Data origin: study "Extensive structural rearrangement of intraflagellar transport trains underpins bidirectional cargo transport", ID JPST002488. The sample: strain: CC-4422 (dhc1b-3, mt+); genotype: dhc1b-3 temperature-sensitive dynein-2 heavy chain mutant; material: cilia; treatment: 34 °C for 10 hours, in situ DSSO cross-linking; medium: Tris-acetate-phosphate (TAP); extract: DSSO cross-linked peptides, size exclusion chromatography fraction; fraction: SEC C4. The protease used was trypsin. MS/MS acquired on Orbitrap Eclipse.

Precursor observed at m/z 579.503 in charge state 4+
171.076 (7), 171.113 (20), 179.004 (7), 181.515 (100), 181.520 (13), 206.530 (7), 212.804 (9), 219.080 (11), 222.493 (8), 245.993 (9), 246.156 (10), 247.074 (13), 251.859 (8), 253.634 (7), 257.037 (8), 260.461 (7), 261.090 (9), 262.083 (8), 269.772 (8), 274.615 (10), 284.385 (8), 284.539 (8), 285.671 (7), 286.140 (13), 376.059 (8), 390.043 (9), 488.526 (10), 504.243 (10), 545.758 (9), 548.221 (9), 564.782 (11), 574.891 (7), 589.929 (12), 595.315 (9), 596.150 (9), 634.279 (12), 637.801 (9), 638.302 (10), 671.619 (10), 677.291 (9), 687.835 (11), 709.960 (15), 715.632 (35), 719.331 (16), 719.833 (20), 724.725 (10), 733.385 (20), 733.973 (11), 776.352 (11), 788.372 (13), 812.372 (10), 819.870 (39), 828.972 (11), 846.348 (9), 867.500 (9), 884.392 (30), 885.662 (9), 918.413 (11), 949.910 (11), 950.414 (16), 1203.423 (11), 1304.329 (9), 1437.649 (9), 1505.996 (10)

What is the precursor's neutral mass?
2313.983 Da. Working: subtract the proton mass 1.00728 from the m/z, then multiply by 4.

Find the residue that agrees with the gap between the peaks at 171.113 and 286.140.
Subtraction gives 115.027, which matches the residue mass of aspartate (D) (115.027).

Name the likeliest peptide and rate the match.
VADMMESNYM(ox)AWHTKEEAR, 99%

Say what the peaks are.
171.113 = b2 | 246.156 = y2 | 286.140 = b3 | 504.243 = y4 | 548.221 = b5 | 589.929 = y14(3+) | 637.801 = y10(2+) | 638.302 = y10(2+) M+1 | 677.291 = y16(3+) | 715.632 = y17(3+) | 719.331 = y11(2+) | 719.833 = y11(2+) M+1 | 733.385 = y6 | 776.352 = y12(2+) | 819.870 = y13(2+) | 884.392 = y14(2+) | 949.910 = y15(2+) | 950.414 = y15(2+) M+1 | 1437.649 = y11